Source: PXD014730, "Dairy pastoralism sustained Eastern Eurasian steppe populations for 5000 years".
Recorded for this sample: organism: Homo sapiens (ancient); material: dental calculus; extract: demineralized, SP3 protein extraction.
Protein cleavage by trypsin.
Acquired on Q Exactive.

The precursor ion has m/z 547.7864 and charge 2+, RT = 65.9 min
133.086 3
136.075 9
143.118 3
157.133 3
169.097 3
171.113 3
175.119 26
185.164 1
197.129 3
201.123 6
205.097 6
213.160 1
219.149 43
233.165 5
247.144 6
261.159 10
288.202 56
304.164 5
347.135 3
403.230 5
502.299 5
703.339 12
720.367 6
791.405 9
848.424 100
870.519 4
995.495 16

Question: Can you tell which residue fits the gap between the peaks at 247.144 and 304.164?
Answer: The gap amounts to 57.020; the matching residue is glycine (G) at residue mass 57.021.

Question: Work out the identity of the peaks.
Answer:
848.424,y7
288.202,y2
219.149,a2
175.119,y1
995.495,y8
703.339,y5-NH3
791.405,y6
720.367,y5
205.097,FG internal
247.144,b2
403.230,y3
502.299,y4
304.164,b3
347.135,GAW(+31.99) internal

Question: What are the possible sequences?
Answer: VFGAW(+31.99)VDLR (confidence 90%)

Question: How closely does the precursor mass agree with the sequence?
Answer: The m/z should be 547.7851 in theory, so the error is +2.4 ppm.